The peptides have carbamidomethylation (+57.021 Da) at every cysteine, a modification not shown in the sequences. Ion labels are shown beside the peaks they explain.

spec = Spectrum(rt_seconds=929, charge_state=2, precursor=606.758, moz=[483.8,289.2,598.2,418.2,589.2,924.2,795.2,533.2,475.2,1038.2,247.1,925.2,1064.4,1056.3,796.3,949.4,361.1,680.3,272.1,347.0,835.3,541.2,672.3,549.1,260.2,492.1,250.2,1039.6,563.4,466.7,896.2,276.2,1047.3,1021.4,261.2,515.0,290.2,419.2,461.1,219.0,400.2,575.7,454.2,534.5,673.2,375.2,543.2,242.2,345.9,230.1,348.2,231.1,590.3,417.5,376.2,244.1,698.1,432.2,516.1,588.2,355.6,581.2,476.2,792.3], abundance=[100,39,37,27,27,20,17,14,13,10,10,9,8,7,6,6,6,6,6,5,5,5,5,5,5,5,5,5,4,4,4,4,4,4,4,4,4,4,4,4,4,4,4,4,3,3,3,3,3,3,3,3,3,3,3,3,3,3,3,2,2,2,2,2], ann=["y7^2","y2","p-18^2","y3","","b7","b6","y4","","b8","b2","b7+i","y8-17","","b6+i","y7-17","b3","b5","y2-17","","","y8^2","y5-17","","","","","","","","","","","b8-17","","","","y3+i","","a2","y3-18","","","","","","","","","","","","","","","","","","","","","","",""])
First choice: MDNYRDENR
Confidence in the match: 0.99
Molecular formula: C47H73N17O19S; Monoisotopic mass: 1211.4989 Da; Share of listed intensity explained: 65%; Backbone bonds with an ion: 7 of 8; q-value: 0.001; Source protein: Serine protease Do-like HtrA (htrA, O34358); Species: Bacillus subtilis; Residues whose order the peaks leave open: Y4-R5

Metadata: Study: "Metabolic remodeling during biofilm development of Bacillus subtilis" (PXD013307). The sample analysed here came from Bacillus subtilis subsp. subtilis NCIB 3610 = ATCC 6051 = DSM 10. Conditions of this sample: strain: NCIB 3610; material: pellicle biofilm cells; time: 28 h. Protease used: trypsin. Frag. method: HCD. Fragment tolerance: 0.5 m/z.